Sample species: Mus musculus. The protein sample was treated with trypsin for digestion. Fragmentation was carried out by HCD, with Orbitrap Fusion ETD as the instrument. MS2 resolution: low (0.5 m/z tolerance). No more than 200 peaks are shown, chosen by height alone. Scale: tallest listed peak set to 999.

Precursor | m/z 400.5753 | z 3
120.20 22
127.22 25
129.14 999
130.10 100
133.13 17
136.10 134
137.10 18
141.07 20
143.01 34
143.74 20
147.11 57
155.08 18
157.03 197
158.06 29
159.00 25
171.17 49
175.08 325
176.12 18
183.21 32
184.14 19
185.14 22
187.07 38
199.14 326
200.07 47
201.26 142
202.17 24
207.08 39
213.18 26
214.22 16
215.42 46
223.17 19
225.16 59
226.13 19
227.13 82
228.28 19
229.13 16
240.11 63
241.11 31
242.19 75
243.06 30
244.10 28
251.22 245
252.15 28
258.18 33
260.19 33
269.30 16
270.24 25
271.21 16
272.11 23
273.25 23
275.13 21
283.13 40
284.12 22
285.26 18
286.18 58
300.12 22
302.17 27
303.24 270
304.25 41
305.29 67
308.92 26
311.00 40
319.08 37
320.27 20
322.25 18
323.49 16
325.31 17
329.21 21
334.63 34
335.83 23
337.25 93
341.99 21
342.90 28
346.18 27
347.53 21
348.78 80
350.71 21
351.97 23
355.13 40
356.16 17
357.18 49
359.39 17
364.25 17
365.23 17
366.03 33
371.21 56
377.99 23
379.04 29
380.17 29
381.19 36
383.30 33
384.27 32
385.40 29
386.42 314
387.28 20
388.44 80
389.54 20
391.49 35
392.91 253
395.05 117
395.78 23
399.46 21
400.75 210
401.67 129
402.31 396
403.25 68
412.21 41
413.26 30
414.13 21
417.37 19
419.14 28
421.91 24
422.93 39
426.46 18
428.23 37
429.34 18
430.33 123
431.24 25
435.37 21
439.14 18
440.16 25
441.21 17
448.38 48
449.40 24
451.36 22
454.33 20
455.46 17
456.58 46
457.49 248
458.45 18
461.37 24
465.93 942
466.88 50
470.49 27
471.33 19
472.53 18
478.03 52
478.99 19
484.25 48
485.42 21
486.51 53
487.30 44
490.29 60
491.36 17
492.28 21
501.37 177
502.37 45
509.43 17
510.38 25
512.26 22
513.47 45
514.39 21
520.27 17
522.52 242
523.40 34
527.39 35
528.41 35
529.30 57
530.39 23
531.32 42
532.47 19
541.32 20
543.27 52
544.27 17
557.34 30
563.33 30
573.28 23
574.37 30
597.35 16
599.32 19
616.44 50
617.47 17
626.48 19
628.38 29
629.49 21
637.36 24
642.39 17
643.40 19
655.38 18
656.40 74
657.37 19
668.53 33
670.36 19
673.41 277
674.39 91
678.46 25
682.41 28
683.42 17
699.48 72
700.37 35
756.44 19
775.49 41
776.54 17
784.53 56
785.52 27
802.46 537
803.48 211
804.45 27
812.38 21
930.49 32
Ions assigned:
- a1, 129.14
- b1, 157.03
- y1, 175.08
- y4²⁺, 251.22
- b2, 270.24
- y2, 303.24
- y6²⁺, 337.25
- y9³⁺, 348.78
- y7-H2O²⁺, 392.91
- y8²⁺, 465.93
- y4, 501.37
- y4 isotope, 502.37
- y9²⁺, 522.52
- b4, 527.39
- y5, 616.44
- y5 isotope, 617.47
- y6, 673.41
- y6 isotope, 674.39
- b6, 699.48
- b6 isotope, 700.37
- y7, 802.46
- y7 isotope, 803.48
Interpretation: (carb)-LIKEGDVVKR
Estimated probability: 90%
Mods: carbamylation on the N-terminus; Intensity explained: 42%; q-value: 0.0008; Neutral mass: 1198.704 Da; Residues whose order the peaks leave open: none